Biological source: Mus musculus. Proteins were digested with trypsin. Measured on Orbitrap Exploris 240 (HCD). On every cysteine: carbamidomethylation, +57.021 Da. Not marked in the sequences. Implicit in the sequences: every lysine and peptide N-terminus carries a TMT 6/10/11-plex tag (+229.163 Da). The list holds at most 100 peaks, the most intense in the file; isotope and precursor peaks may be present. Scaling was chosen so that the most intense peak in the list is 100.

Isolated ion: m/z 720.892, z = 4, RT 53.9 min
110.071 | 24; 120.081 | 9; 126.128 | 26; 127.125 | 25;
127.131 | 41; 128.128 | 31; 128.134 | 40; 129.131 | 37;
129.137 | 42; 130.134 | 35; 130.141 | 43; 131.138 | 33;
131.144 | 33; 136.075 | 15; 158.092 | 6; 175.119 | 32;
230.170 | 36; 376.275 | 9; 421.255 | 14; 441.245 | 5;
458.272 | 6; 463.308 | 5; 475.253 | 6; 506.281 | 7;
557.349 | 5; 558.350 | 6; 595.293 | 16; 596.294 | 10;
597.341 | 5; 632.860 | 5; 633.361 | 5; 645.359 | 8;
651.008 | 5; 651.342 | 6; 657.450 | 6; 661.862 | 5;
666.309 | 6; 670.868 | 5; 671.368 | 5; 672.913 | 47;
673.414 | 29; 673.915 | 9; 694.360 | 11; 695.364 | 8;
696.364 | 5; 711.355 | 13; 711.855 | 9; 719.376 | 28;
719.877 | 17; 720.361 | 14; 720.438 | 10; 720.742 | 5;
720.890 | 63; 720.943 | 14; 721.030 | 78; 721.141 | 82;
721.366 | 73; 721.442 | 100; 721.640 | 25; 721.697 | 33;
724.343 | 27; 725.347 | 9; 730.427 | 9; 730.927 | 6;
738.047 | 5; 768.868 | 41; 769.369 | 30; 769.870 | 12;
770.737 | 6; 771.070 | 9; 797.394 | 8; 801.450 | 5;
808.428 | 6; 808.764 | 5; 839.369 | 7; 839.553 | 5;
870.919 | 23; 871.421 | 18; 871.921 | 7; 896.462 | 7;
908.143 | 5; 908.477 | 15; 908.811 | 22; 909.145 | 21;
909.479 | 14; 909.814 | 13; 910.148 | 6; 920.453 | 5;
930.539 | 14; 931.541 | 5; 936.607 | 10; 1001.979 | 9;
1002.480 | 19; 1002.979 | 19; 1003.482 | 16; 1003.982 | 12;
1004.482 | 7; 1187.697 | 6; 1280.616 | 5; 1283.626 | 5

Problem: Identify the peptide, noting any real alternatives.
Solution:
1) MNLGVGAYRDDN(+0.98)GKPYVLPSVR	almost certain, 99%

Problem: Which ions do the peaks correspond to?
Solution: 175.119 (y1+), 458.272 (y4+), 930.539 (y8+), 672.913 (y10++), 730.427 (y11++), 475.253 (b2+), 645.359 (b4+), 801.450 (b6+), 711.355 (b11++), 768.868 (b12++), 651.008 (b14+++), 770.737 (b17+++), 808.428 (b18+++), 158.092 (y1-NH3+), 441.245 (y4-NH3+), 720.890 (parent++++), 136.075 (imm Y), 230.170 (whole tag), 126.128 (reporter), 127.125 (reporter), 127.131 (reporter), 128.128 (reporter), 128.134 (reporter), 129.131 (reporter), 129.137 (reporter), 130.134 (reporter), 130.141 (reporter), 131.138 (reporter), 131.144 (reporter), 651.342 (b14+++ M+1), 673.414 (y10++ M+1), 673.915 (y10++ M+2), 711.855 (b11++ M+1), 721.141 (parent++++ M+1), 730.927 (y11++ M+1), 769.369 (b12++ M+1), 769.870 (b12++ M+2), 771.070 (b17+++ M+1), 808.764 (b18+++ M+1), 931.541 (y8+ M+1)

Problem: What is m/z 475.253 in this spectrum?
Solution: The ion b2+ accounts for m/z 475.253: the first 2 residues (MN), charge 1+.

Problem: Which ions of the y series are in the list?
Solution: y1, y4, y8, y10 and y11.

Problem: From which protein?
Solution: Aspartate aminotransferase, mitochondrial (Got2, P05202), residues 60 to 81.